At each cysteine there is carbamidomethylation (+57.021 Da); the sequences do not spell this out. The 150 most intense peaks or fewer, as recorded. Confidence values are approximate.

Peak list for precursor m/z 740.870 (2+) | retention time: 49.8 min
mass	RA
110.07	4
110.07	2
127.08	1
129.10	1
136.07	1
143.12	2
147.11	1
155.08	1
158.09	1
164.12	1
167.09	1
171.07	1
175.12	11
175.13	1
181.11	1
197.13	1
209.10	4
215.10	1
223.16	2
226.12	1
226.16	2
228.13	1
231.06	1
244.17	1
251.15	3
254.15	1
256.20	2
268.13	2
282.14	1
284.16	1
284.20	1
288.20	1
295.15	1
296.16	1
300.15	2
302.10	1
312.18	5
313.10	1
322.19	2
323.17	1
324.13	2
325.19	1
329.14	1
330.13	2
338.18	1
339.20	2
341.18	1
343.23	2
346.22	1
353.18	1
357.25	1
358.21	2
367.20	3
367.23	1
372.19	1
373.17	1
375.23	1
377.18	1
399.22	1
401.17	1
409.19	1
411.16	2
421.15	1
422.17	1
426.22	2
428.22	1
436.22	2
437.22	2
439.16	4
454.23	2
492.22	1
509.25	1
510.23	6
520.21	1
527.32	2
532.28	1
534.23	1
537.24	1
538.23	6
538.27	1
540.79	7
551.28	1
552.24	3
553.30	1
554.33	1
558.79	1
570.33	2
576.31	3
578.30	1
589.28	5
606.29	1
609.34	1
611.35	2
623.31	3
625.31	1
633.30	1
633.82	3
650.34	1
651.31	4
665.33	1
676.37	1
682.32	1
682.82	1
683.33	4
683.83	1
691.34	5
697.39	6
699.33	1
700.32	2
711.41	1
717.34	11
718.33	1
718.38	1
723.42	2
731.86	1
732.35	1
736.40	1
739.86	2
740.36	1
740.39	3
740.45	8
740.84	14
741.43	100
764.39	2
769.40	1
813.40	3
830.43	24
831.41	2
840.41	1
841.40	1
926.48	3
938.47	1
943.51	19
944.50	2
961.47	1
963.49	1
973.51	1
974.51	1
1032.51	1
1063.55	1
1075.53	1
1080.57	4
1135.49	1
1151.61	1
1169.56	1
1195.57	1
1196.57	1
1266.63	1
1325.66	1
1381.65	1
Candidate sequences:
- VN[Deamidated]DAHLLQYNHR | very strong, 99%
PTMs: deamidation on N2 | Formula: C64H97N21O20 | Intensity explained: 42% | Backbone bonds with an ion: 11 of 11 | Protein match: Galectin-3 (LGALS3, P17931) | Residues: 213-224 | Organism: Homo sapiens | Observed mass: 1479.725 Da | Residues the ladder does not order: none
Assignments:
y6+ 830.43
y7+ 943.51
y5+ 717.34
y1+ 175.12
y8++ 540.79
a5+ 510.23
b5+ 538.23
y11++ 691.34
y4+ 589.28
y2+ 312.18
internal N[Deamidated]DAH 439.16
y8+ 1080.57
b6+ 651.31
H immonium 110.07
internal AH 209.10
y9++ 576.31
y6-NH3+ 813.40
internal HL 251.15
a6+ 623.31
y10++ 633.82
y7-NH3+ 926.48
internal AHL 322.19
y5-NH3+ 700.32
internal DAH 324.13
b3+ 330.13
internal HL-CO 223.16
y3+ 426.22
b7+ 764.39
internal DAHL 437.22
y9+ 1151.61
y11-NH3++ 682.82
y10+ 1266.63
p-NH3++ 732.35
y8-NH3++ 532.28
y2-NH3+ 295.15
y3-NH3+ 409.19
y11+ 1381.65
internal N[Deamidated]DA 302.10
b6-H2O+ 633.30
b5-H2O+ 520.21
internal AH-CO 181.11
b10+ 1169.56
internal N[Deamidated]D 231.06
y8-NH3+ 1063.55
Y immonium 136.07
b3-NH3+ 313.10
p-H2O++ 731.86
a4+ 373.17
b2+ 215.10
y1-NH3+ 158.09
b4+ 401.17
y10-NH3++ 625.31
a7+ 736.40

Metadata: The analysed material came from Homo sapiens. The sample: clinical group: histologically normal; time: fetal; material: placenta; extract: basic reversed-phase peptide fractionation; method: basic reversed-phase fractionation, LTQ Orbitrap Elite; fraction: 15. MS2 fragmentation method: HCD.